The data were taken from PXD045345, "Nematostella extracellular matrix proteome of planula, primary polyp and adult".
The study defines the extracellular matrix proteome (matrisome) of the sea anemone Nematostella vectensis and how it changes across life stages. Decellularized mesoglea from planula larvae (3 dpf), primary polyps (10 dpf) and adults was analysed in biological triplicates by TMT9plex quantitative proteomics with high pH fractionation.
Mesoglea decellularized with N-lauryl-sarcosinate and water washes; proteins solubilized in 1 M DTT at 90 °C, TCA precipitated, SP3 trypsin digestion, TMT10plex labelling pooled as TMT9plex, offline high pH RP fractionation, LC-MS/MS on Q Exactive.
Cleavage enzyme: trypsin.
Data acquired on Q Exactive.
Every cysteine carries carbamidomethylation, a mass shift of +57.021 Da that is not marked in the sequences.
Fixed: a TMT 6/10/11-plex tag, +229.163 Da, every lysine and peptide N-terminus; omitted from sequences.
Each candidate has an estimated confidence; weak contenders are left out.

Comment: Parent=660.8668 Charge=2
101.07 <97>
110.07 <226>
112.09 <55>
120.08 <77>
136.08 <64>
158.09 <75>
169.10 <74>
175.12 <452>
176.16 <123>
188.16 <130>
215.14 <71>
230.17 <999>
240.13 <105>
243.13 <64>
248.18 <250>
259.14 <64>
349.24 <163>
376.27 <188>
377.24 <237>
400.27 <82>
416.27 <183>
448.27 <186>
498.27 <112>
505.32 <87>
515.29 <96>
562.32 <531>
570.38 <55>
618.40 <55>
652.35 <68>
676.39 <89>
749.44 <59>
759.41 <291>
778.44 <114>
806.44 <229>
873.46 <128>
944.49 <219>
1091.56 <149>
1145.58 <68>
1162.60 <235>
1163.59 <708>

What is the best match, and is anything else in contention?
{"FANPFPAATR": 0.99}

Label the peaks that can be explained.
y1 175.12, y5 515.29, y7 759.41, y8 873.46, y9 944.49, b1 377.24, b2 448.27, b3 562.32, b5 806.44, y1-NH3 158.09, y2-NH3 259.14, y5-NH3 498.27, a1 349.24, a5 778.44, parent-NH3++ 652.35, internal PA 169.10, internal PAA 240.13, imm R-NH3 112.09, imm F 120.08, tag ion 230.17